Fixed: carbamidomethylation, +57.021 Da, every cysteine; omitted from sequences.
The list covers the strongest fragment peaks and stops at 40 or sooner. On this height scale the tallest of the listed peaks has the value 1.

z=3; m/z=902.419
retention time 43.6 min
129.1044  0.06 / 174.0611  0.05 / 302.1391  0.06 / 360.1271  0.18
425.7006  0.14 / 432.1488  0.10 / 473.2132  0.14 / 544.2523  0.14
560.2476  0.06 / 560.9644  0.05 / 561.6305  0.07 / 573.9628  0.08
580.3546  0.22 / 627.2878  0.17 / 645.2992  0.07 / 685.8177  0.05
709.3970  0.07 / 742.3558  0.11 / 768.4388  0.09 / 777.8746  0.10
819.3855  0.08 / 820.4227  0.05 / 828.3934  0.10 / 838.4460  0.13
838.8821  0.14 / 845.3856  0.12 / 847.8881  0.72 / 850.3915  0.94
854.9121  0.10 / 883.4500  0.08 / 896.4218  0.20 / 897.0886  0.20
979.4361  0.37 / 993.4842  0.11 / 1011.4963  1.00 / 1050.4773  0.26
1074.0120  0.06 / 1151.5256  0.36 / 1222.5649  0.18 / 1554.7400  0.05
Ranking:
1. [Acetyl]-MEEKPSGPIPDM[Oxidation]LATAEPSSSETDK | 90%
Modifications: acetylation on the N-terminus and oxidation on M12
Chemical formula: C112H181N27O46S2
Backbone bonds with an ion: 10 of 24
Species: Homo sapiens
Residues the ladder does not order: P5-I9, P10-M12, P18-K25
Explained peaks: y1-H2O 129.1044 | b1 174.0611 | internal TAE 302.1391 | internal PDM[Oxidation] 360.1271 | y8^2+ 425.7006 | b3 432.1488 | internal IPDM[Oxidation] 473.2132 | internal PDM[Oxidation]LA 544.2523 | b4 560.2476 | internal PDM[Oxidation]LAT 645.2992 | b12^2+ 685.8177 | b13^2+ 742.3558 | b14^2+ 777.8746 | b15^2+ 828.3934 | y16-H2O^2+ 838.8821 | y16^2+ 847.8881 | y8 850.3915 | b16-H2O^2+ 854.9121 | prec-H2O^3+ 896.4218 | y9 979.4361 | b9-H2O 993.4842 | b9 1011.4963 | y10 1050.4773 | y11 1151.5256 | y12 1222.5649 | b14 1554.7400

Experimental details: organism=Homo sapiens. The protease used was trypsin. Dissociation method: HCD.